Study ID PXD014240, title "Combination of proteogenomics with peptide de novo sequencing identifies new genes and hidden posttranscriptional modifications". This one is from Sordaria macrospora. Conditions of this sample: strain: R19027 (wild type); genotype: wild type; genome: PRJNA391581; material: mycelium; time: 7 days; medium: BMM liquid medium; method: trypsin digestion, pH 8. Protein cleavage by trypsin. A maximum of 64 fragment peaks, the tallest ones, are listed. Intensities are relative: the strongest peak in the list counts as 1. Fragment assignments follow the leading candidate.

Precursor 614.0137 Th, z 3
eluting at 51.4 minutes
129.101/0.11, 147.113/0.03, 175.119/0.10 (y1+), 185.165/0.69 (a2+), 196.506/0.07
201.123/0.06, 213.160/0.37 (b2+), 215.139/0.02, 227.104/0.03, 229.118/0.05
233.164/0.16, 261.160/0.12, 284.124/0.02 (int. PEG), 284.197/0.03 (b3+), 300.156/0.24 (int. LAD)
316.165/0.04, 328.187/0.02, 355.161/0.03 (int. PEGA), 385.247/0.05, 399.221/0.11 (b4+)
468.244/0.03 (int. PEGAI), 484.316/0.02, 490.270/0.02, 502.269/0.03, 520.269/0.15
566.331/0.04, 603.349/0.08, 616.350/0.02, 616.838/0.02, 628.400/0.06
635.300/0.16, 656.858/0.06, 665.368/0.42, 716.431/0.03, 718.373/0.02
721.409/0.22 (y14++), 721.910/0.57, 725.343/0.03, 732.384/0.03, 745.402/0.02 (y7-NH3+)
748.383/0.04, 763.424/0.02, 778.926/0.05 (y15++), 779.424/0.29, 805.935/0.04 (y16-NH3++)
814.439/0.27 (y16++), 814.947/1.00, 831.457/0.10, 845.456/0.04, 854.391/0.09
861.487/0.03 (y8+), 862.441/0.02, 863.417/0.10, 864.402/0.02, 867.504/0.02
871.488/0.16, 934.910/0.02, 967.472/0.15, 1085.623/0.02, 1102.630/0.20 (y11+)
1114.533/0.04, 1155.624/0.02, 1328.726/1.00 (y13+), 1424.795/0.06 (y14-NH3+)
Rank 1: VLADLPEGAIVGTSSVRR [90%]
Modifications: none
Theoretical neutral mass: 1839.0214 Da
Precursor error: -1.2 ppm
Explained intensity: 43%
Protein: Porphobilinogen deaminase (SMACR_07975, A0A8S8ZMP3)